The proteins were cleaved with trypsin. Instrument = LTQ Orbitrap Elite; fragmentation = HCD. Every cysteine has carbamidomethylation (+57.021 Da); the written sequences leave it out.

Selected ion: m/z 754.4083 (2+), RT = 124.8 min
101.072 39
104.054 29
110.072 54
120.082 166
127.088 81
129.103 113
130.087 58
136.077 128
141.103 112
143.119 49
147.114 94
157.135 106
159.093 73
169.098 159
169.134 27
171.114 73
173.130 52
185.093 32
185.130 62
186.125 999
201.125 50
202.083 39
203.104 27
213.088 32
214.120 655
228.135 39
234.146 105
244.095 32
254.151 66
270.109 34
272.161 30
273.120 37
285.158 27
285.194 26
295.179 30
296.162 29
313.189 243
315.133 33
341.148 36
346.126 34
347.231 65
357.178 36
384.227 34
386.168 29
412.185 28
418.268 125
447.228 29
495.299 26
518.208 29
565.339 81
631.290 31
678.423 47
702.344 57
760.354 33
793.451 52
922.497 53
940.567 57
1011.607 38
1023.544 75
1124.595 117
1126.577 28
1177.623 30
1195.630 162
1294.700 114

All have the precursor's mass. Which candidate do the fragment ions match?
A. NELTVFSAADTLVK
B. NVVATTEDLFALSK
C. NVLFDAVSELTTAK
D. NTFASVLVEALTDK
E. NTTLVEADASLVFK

Answer: B
Matched b and y ions by option: 3 for A, 15 for B, 3 for C, 1 for D and 1 for E.

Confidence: firm, 99%
Explained peaks: 120.08 F immonium, 129.10 y1-H2O, 130.09 y1-NH3, 143.12 int. VA-CO, 147.11 y1, 157.14 int. AL-CO, 171.11 int. VA, 173.13 int. LS-CO, 185.09 int. TT-H2O, 185.13 int. AL, 186.13 a2, 201.13 int. LS, 203.10 int. TT, 214.12 b2, 234.15 y2, 254.15 int. VAT-H2O, 272.16 int. VAT, 285.19 a3, 295.18 b3-H2O, 296.16 b3-NH3, 313.19 b3, 346.13 int. TED, 347.23 y3, 384.23 b4, 418.27 y4, 447.23 int. DLFA, 565.34 y5, 678.42 y6, 793.45 y7, 922.50 y8, 1023.54 y9, 1124.60 y10, 1177.62 y11-H2O, 1195.63 y11, 1294.70 y12